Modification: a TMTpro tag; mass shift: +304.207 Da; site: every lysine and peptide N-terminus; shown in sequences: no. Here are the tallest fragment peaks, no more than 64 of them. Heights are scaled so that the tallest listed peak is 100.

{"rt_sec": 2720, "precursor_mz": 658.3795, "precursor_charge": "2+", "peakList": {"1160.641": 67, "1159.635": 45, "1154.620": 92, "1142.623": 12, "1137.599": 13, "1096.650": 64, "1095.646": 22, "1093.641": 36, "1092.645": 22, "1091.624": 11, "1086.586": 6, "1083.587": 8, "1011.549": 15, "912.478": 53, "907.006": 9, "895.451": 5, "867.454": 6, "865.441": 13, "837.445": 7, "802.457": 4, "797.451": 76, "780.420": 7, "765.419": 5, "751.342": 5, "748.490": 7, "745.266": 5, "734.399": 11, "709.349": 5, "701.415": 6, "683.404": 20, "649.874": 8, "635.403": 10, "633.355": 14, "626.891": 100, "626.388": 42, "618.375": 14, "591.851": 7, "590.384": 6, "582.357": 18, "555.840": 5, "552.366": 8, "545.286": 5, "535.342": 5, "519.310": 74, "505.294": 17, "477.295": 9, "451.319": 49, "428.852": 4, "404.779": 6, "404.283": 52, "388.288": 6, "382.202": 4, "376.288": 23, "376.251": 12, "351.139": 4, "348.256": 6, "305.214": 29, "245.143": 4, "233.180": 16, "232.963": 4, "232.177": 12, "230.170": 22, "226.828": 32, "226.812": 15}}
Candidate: VDGGMTK, very likely
Chemical formula: C44[13C]14H100N10[15N]4O17S | Calculated monoisotopic mass: 1314.7463 Da | Precursor error: -1.4 ppm | Matched intensity: 34% | From protein: Uncharacterized protein (AZI86_03440, A0A150WP04) | Neutral mass: 1314.744 Da
Ion assignments:
- y1, 451.319
- y2, 552.366
- y3, 683.404
- y5, 797.451
- y6, 912.478
- b1, 404.283
- b2, 519.310
- b4, 633.355
- b6, 865.441
- y2-17, 535.342
- y5-17, 780.420
- y6-17, 895.451
- a1, 376.288
- a6, 837.445
- cleaved tag, 305.214

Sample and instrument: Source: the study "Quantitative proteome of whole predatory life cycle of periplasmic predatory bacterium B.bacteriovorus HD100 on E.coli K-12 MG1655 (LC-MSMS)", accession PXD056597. Sample species: Bdellovibrio bacteriovorus HD100. Protease for the digest: trypsin. Data acquired on Orbitrap Fusion Lumos.